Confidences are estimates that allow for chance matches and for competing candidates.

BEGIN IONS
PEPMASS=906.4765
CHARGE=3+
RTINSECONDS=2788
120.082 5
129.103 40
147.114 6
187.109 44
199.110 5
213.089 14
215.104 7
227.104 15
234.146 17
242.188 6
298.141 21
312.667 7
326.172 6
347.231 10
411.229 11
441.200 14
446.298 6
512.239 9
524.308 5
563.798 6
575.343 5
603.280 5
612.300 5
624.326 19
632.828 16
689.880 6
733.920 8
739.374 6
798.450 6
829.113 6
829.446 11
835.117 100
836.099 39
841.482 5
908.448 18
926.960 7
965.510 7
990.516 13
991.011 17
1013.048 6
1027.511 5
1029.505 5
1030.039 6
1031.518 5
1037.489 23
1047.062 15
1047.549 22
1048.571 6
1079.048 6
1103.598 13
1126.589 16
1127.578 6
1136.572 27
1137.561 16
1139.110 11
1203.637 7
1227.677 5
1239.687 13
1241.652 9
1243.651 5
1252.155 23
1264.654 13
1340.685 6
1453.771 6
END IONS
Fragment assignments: [(835.12, "y22³⁺"), (187.11, "a2"), (129.10, "y1-H2O"), (1136.57, "y10"), (1037.49, "y9"), (1252.16, "y22²⁺"), (298.14, "int PEA"), (624.33, "y11-NH3²⁺"), (908.45, "y8"), (991.01, "y17²⁺ isotope"), (234.15, "y2"), (632.83, "y11²⁺"), (1047.06, "y18²⁺"), (441.20, "b4"), (1264.65, "y11"), (1103.60, "y19²⁺"), (990.52, "y17²⁺"), (1139.11, "y20²⁺"), (411.23, "int PEAI"), (347.23, "y3"), (512.24, "b5"), (215.10, "b2"), (1203.64, "y21²⁺"), (326.17, "int VPE"), (147.11, "y1"), (446.30, "y4"), (1340.69, "b12"), (1453.77, "b13"), (1243.65, "y22-NH3²⁺"), (524.31, "int PEAIL"), (612.30, "b11-H2O²⁺"), (575.34, "y5")]
Suggested sequence: DVPEAILKDMEVIKVESMDEVLSK
Estimated probability: 0.99
Lower-ranked matches: none in contention
Modifications: none
Elemental formula: C118H201N27O41S2
Monoisotopic mass: 2716.3915 Da
Precursor error: +6.0 ppm
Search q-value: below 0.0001
Stretches of unproven order: D1-V2, K8-V12, S17-D19

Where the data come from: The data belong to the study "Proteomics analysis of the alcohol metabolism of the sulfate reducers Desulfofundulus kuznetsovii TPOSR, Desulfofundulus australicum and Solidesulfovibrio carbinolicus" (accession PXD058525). Digestion was done with trypsin. Measured on Orbitrap Exploris 480 (HCD).